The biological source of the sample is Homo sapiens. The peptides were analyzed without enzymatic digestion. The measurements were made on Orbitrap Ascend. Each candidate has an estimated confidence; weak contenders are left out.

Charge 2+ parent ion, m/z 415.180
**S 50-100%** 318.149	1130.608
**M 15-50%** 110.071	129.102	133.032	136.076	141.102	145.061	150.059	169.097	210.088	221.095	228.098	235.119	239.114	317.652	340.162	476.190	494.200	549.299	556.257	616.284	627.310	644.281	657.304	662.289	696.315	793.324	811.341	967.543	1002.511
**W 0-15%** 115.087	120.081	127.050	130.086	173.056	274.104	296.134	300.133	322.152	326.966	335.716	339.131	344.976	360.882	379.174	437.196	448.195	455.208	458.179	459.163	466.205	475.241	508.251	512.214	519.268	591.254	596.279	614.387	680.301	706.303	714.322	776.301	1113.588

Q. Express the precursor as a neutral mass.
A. Neutral mass: 828.345 Da; formula: (m/z − 1.00728) × 2.

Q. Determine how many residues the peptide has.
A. 8 amino acid residues.

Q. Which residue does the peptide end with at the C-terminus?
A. Methionine (M)

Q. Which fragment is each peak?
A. 110.07 H immonium, 145.06 a2, 150.06 y1, 173.06 b2, 221.10 y2, 274.10 b3, 296.13 b6-H2O++, 318.15 y3, 322.15 int. TTH-H2O, 340.16 int. TTH, 437.20 y4-H2O, 455.21 y4, 494.20 b5-H2O, 512.21 b5, 556.26 y5, 591.25 b6-H2O, 657.30 y6, 662.29 b7-H2O, 680.30 b7, 696.32 y7-H2O, 714.32 y7

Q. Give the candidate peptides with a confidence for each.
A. DGTTHPAM - confident

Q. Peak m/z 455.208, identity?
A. The ion observed at m/z 455.208 is y4. It represents the last 4 residues (HPAM), charge 1+.

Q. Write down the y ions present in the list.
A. y1, y2, y3, y4, y5, y6 and y7.

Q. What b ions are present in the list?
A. b2, b3, b5 and b7.